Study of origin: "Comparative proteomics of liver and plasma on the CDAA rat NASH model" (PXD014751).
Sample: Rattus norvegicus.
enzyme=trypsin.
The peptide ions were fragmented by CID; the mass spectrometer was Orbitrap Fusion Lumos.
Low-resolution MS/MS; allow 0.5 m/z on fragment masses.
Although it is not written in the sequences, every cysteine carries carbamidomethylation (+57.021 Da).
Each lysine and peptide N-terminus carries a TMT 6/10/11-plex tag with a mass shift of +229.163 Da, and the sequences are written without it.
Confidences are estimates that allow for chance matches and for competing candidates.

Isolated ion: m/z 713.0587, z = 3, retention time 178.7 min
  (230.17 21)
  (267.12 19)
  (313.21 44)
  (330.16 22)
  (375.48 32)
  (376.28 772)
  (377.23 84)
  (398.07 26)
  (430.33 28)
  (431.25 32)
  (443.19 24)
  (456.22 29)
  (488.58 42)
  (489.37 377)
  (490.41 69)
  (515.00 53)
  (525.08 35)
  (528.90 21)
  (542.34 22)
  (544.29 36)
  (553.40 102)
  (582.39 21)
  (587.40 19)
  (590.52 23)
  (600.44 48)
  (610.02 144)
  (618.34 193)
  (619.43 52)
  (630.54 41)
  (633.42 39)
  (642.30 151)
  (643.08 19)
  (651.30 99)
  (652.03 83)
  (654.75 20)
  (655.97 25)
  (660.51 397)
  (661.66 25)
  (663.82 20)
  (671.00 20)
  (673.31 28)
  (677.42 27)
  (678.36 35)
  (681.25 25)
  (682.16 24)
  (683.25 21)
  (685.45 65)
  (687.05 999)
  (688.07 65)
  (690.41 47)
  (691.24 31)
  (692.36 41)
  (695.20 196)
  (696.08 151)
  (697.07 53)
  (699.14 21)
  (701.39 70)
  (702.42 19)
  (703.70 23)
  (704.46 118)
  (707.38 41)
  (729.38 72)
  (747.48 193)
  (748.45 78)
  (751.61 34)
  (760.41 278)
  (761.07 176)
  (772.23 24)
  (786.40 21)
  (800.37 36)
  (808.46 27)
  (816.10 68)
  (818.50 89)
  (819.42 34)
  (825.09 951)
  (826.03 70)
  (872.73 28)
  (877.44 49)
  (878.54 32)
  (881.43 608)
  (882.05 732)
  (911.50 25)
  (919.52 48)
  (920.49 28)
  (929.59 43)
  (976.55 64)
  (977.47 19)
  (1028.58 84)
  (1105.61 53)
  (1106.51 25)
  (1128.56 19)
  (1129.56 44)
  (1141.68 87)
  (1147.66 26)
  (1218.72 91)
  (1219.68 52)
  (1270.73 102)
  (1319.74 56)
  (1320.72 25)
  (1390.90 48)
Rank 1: SSGETSVVELTAEELK
Posterior probability: 99%
Mods: only the fixed ones
Molecular formula: C86[13C]8H159N19[15N]2O34
Calculated mass: 2136.1567 Da
Mass error: -1.2 ppm
Cleavages seen: 9 of 15
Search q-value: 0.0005
Neutral mass: 2136.154 Da
Stretches of unproven order: S1-V7
Ions assigned:
* 376.28 = y1
* 377.23 = y1 13C
* 489.37 = y2
* 490.41 = y2 13C
* 553.40 = b9++
* 600.44 = y3-H2O
* 610.02 = b10++
* 618.34 = y3
* 619.43 = y3 13C
* 651.30 = b11-H2O++
* 660.51 = b11++
* 673.31 = b5-H2O
* 687.05 = b12-H2O++
* 747.48 = y4
* 748.45 = y4 13C
* 760.41 = b6-H2O or b13++
* 818.50 = y5
* 819.42 = y5 13C
* 825.09 = b14++
* 877.44 = b7
* 878.54 = b7 13C
* 881.43 = b15++
* 919.52 = y6
* 920.49 = y6 13C
* 976.55 = b8
* 977.47 = b8 13C
* 1105.61 = b9
* 1106.51 = b9 13C
* 1218.72 = b10
* 1219.68 = b10 13C
* 1319.74 = b11
* 1320.72 = b11 13C